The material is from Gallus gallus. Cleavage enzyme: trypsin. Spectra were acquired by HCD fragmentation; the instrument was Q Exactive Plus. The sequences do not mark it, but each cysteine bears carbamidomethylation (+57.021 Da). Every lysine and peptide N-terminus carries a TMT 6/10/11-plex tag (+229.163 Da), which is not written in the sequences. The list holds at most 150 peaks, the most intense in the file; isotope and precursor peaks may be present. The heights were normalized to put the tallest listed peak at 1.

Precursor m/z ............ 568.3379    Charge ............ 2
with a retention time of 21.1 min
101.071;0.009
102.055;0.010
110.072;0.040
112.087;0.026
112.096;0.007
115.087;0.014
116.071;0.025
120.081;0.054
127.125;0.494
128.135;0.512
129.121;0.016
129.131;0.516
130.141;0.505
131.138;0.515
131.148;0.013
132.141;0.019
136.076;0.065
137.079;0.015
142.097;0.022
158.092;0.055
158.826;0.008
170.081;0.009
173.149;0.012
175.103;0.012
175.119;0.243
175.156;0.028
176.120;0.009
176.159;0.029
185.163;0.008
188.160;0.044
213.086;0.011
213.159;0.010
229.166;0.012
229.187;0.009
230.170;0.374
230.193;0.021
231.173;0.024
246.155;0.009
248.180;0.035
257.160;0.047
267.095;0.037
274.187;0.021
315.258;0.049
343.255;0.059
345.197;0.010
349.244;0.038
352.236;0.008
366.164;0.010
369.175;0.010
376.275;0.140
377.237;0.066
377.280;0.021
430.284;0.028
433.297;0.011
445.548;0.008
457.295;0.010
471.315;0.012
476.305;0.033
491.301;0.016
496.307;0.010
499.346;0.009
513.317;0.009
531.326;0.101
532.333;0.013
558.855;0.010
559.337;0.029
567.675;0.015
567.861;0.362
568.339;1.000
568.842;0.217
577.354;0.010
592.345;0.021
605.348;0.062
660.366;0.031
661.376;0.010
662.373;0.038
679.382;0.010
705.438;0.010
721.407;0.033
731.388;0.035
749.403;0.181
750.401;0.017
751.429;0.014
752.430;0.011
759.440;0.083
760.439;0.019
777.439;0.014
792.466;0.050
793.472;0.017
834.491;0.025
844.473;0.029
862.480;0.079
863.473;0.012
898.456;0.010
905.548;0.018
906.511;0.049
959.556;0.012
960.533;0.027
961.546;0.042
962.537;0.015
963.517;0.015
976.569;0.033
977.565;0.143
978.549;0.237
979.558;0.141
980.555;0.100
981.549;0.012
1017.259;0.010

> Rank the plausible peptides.
FVEGSIVR
Conf.: 99%

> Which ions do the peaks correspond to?
imm. E	102.055
imm. R-NH3	112.087
imm. F	120.081
reporter	127.125
reporter	128.135
reporter	129.131
reporter	130.141
reporter	131.138
reporter	131.148
reporter+i	132.141
y1-NH3	158.092
y1	175.119
y1+i	176.120
tag ion	230.170
tag ion+i	231.173
y2-NH3	257.160
y2	274.187
a1	349.244
b1	377.237
b2	476.305
y5-H2O	513.317
y5	531.326
y5+i	532.333
parent-H2O^2	559.337
parent^2	568.339
parent^2+i	568.842
a3	577.354
b3	605.348
y6	660.366
b4	662.373
a5	721.407
b5-H2O	731.388
b5	749.403
b5+i	750.401
y7	759.440
y7+i	760.439
a6	834.491
b6-H2O	844.473
b6	862.480
b7	961.546

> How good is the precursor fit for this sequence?
Theoretical m/z = 568.3373, thus error = +1.1 ppm.